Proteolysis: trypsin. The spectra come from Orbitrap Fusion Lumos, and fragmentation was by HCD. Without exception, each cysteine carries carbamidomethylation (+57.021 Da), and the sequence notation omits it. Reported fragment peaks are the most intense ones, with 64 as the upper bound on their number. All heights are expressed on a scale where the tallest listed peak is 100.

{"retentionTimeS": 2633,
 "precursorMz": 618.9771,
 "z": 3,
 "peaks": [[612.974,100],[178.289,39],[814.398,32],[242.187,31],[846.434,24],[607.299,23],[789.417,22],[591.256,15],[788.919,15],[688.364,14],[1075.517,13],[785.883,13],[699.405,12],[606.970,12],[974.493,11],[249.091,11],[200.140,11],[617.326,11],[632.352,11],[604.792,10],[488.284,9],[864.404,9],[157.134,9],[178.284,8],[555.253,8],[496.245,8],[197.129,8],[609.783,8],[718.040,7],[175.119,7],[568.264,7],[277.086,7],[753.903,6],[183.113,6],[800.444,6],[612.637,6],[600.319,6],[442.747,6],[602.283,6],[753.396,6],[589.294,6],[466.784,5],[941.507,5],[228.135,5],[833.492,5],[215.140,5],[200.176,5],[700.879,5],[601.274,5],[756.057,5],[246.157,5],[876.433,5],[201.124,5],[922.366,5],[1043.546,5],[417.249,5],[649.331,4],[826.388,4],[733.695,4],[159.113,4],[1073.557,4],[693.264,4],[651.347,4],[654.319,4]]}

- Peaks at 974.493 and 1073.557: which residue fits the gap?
  They sit 99.064 apart, and that matches valine (V) (residue mass 99.068).

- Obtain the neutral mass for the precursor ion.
  Take the m/z, subtract 1.00728, multiply what remains by 3, and you get 1853.909 Da.

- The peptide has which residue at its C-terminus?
  R, arginine.

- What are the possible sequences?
  QVGLCHSVQGTAEELAR
Chance of being right: 0.99

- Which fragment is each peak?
  175.119 = y1; 246.157 = y2; 488.284 = y4; 617.326 = y5; 688.364 = y6; 789.417 = y7; 846.434 = y8; 974.493 = y9; 1073.557 = y10; 649.331 = y12++; 785.883 = y14++; 814.398 = y15++; 228.135 = b2; 864.404 = b8-NH3; 496.245 = b9-H2O++; 200.140 = a2; 612.974 = precursor-H2O+++